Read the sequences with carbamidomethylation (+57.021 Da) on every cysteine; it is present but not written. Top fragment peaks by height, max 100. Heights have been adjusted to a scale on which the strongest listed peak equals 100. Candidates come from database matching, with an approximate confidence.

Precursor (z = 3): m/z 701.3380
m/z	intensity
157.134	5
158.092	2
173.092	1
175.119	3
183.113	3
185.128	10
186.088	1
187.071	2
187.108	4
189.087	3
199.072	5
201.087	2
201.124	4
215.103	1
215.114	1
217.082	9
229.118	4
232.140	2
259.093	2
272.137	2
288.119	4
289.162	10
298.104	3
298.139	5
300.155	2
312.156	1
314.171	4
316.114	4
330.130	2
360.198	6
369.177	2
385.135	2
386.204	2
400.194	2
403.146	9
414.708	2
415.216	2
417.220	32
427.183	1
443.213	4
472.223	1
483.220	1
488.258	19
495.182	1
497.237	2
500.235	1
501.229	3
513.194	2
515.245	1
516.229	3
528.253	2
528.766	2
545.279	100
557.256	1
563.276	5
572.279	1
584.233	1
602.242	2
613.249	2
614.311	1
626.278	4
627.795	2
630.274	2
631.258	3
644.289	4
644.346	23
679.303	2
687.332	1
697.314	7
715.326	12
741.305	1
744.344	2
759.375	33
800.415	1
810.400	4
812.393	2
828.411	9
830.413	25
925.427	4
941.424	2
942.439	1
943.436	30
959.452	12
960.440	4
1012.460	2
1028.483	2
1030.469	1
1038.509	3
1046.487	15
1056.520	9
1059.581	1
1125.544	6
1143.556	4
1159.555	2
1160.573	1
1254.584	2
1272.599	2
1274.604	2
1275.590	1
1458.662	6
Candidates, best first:
1) IAEEGGSALDLSEADVGAGAGGR: confident
Mods: none
Intensity explained: 87%
Bonds covered: 21 of 22
Protein: Phosphogluconate dehydratase (edd1, Q0KCF2)
Taxon: Cupriavidus necator
Precursor neutral mass: 2100.992 Da
Order not fixed by the main ion series: I1-A2
Fragment matches:
- y7, 545.28
- y9, 759.38
- y5, 417.22
- b10, 943.44
- y10, 830.41
- y8, 644.35
- y6, 488.26
- y12, 1046.49
- y11, 959.45
- b8, 715.33
- b2, 185.13
- y3, 289.16
- int SE, 217.08
- b11, 1056.52
- b9, 828.41
- int SEAD, 403.15
- b8-H2O, 697.31
- b15, 1458.66
- y4, 360.20
- b12-H2O, 1125.54
- int SE-H2O, 199.07
- a2, 157.13
- b3, 314.17
- int EEG, 316.11
- b4, 443.21
- b10-H2O, 925.43
- b7-H2O, 626.28
- int DV-CO, 187.11
- b7, 644.29
- int LD, 229.12
- int LS, 201.12
- int SEA, 288.12
- b12, 1143.56
- b9-H2O, 810.40
- int EEG-H2O, 298.10
- y1, 175.12
- b11-H2O, 1038.51
- int SE-CO, 189.09
- int LS-H2O, 183.11
- b13, 1272.60
- int AE, 201.09
- y2, 232.14
- y7-NH3, 528.25
- y3-NH3, 272.14
- int ALD, 300.16
- y14, 1274.60
- int EE, 259.09
- int AEE, 330.13
- y12-H2O, 1028.48
- y5-NH3, 400.19
- a4, 415.22
- y1-NH3, 158.09
- b13-H2O, 1254.58
- int EG, 187.07
- int DV, 215.10
- b5, 500.24
- a8, 687.33
- int GAG, 186.09
- b6, 557.26
- y2-NH3, 215.11
- int AE-CO, 173.09
- a9, 800.42

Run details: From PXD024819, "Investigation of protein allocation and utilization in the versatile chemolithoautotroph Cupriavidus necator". The material is from Cupriavidus necator H16. Conditions of this sample: strain: H16 (DSM 428); genome: GCA_000009285.2; material: whole cells; setting: chemostat steady state; medium: minimal medium, ammonium limitation (fructose carbon source); dilution rate: 0.20 per hour. The sample was digested using trypsin. Spectra from Q Exactive HF, fragmentation method HCD.